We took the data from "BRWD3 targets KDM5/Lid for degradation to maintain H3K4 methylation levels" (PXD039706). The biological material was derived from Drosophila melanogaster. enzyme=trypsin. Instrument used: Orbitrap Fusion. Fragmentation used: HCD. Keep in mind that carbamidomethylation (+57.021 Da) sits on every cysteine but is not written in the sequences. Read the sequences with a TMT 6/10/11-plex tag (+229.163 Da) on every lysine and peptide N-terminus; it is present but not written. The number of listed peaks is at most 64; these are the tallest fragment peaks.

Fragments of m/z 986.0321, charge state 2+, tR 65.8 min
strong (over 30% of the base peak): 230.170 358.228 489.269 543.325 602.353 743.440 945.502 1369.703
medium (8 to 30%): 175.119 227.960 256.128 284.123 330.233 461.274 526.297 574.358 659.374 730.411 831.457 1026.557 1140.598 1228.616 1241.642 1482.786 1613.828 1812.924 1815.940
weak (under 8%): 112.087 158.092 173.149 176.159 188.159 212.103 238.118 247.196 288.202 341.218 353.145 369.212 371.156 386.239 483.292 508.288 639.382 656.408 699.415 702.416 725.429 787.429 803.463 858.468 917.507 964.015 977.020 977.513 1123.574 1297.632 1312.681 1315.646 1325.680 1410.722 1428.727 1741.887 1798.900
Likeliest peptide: QMLGATNPADSLPGTIR, 0.99
Modified residues: only the fixed ones; Elemental formula: C81[13C]4H144N23[15N]O27S; Theoretical neutral mass: 1970.0458 Da; Intensity explained: 86%; Bonds covered: 13 of 16; Species: Drosophila melanogaster; Neutral mass: 1970.050 Da; Residues the ladder does not order: P8-A9, P13-T15
What each peak is: 743.440 y7; 358.228 b1; 489.269 b2; 230.170 intact tag; 945.502 b7; 1369.703 y14; 543.325 y5; 602.353 b3; 526.297 y5-17; 659.374 b4; 330.233 a1; 1026.557 y10; 175.119 y1; 730.411 b5; 1613.828 y16; 831.457 b6; 1228.616 b10; 1482.786 y15; 461.274 a2; 1241.642 y12; 284.123 internal PAD; 574.358 a3; 256.128 internal PGT; 1140.598 y11; 1312.681 y13; 1315.646 b11; 238.118 internal PGT-18; 977.513 p-17(2+); 656.408 y6; 371.156 internal PADS; 1123.574 y11-17; 702.416 a5; 369.212 internal LPGT; 803.463 a6; 288.202 y2; 1428.727 b12; 917.507 a7; 858.468 y8; 977.020 p-18(2+); 158.092 y1-17; 1297.632 b11-18; 212.103 internal NP; 112.087 R-17 immonium; 725.429 y7-18; 1410.722 b12-18; 639.382 y6-17